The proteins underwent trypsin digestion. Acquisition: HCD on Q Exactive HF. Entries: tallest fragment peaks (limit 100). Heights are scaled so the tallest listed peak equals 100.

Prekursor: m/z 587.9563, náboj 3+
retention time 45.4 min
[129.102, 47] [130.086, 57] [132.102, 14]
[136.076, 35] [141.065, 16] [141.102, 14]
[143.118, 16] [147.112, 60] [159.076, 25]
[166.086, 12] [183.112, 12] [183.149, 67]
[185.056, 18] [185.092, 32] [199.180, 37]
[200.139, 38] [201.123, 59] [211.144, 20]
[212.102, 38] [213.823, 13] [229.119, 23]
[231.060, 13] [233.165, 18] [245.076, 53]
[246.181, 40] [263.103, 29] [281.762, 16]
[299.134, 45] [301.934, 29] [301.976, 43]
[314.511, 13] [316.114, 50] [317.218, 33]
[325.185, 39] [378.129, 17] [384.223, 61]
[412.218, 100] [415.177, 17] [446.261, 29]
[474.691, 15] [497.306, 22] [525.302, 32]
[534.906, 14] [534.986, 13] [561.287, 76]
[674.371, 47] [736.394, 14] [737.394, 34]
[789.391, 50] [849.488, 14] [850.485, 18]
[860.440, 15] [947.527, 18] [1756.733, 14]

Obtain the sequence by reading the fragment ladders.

The precursor appears at m/z 587.9563 with charge 3+; its neutral mass is 1760.847 Da.

The y series is read from the C-terminus and starts from water plus a proton (19.018):
y1 147.112: +128.094 = K
y2 246.181: +99.069 = V
y3 317.218: +71.037 = A
y4 446.261: +129.043 = E
y5 561.287: +115.026 = D
y6 674.371: +113.084 = L/I
y7 789.391: +115.020 = D
y8 860.440: +71.049 = A
Last y ion to whole peptide (MH+): 901.41 = a gap, left open

b ladder, starting at 1.007 for a proton, read from the N-terminus:
b2 185.092: +184.085 = perhaps P + S (order unknown)
b3 299.134: +114.042 = N
b4 412.218: +113.084 = L/I
b5 525.302: +113.084 = L/I

Joining the ladders at b 525.302 and y 860.440: 377.12 = a gap, left open

Together the steps give <184.085>NLL<377.12>ADLDEAVK, with each open stretch written as its mass. Leu and Ile weigh the same, so both are written L.

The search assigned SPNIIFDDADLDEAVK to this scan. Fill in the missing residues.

The gap of 184.085 is SP, calculated 184.085.
The gap of 377.12 is FDD, calculated 377.122.
Its calculated mass is 1760.847 Da, and the precursor gives 1760.847.

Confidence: 99%
Labelled peaks:
m/z 147.112: y1 +K
m/z 246.181: y2 +V
m/z 317.218: y3 +A
m/z 446.261: y4 +E
m/z 561.287: y5 +D
m/z 674.371: y6 +L
m/z 789.391: y7 +D
m/z 860.440: y8 +A
m/z 185.092: b2 +SP
m/z 299.134: b3 +N
m/z 412.218: b4 +I
m/z 525.302: b5 +I
m/z 129.102: y1-H2O
m/z 130.086: y1-NH3
m/z 384.223: a4
m/z 497.306: a5
m/z 316.114: int DEA
m/z 325.185: int PNI
m/z 378.129: int FDD